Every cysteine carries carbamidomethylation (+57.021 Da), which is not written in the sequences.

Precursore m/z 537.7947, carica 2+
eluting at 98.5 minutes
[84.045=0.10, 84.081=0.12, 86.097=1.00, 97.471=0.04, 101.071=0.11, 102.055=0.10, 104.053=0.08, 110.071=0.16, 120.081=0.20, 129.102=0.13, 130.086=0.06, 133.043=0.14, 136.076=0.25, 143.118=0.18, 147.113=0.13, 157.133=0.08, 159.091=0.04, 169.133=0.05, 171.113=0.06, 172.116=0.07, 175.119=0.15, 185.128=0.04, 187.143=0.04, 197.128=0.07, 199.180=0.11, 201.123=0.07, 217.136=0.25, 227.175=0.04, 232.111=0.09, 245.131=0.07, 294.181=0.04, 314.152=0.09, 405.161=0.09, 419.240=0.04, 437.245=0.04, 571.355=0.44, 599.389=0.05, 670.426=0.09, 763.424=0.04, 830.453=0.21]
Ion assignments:
y(1) +R	175.119
y(5)	571.355
y(6) +V	670.426
y(7) +C	830.453
b(2) +ML	245.131
b(3) +C	405.161
a(2)	217.136
internal VP-CO	169.133
internal VP	197.128
internal IS	201.123
Imm-L/I	86.097
Imm-M	104.053
Imm-C(cam)	133.043
Match: MLCVPVISR, probability 98%
Precursor error: +2.1 ppm; Share of listed intensity explained: 53%; Cleavages seen: 4 of 8; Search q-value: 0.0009; Measured neutral mass: 1073.575 Da; Peptide ends: one end was not made by the enzyme

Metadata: Organism of origin: Mus musculus. Experimental condition: genotype: wild type. Proteolytic enzyme: trypsin. Spectra were acquired by HCD fragmentation; the instrument was Q Exactive Plus.